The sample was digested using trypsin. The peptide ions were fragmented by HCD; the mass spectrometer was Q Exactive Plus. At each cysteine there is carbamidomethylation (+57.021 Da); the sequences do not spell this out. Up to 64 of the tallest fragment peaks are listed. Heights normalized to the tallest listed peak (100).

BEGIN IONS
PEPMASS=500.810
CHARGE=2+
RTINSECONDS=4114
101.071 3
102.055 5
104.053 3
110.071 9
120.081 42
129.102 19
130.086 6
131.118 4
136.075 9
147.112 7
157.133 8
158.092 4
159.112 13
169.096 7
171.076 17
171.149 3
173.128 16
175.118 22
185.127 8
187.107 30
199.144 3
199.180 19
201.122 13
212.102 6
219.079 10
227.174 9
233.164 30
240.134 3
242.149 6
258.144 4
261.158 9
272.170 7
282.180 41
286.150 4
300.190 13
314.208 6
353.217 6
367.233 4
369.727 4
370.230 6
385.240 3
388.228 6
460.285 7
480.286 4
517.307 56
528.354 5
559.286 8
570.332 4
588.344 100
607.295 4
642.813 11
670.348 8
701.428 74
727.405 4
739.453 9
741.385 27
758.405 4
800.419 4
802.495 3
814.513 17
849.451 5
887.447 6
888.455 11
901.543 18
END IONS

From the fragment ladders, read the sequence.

The precursor's neutral mass is 999.605 Da, given m/z 500.810 and charge 2+.

Series: y; read from: C-terminus; start: water plus a proton (19.018):
y1 175.118: +156.100 = R
y ion 460.285: +285.167 = possibly V + W (order not shown)
y ion 517.307: +57.022 = G
y ion 588.344: +71.037 = A
y ion 701.428: +113.084 = L/I
y ion 814.513: +113.085 = L/I
y ion 901.543: +87.030 = S
The whole peptide (MH+) lies 99.07 above the last y ion, matching V

b-ion series, N-terminus onward, starting at 1.007 (a proton):
b2 187.107: +186.100 = possibly S + V (order not shown)
b3 300.190: +113.083 = L/I

Combined: VSLLAG[gap 285.167]R. These steps give only the mass of each gap. Mass does not tell L from I, so L stands for either.

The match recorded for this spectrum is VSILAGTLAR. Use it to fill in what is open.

- TLA: calculated 285.169, observed 285.167
Peptide mass: 999.608 Da (calculated).

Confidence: high
What each peak is: 157.13: LA-CO internal; 158.09: y_1-NH3; 159.11: a_2; 169.10: b_2-H2O; 173.13: SI-CO internal; 175.12: y_1; 185.13: LA internal; 187.11: b_2; 199.18: IL-CO internal; 201.12: SI internal; 227.17: IL internal; 242.15: LAG internal; 282.18: b_3-H2O; 300.19: b_3; 314.21: SIL internal; 385.24: SILA internal; 460.29: y_4; 517.31: y_5; 570.33: y_6-H2O; 588.34: y_6; 701.43: y_7; 814.51: y_8; 901.54: y_9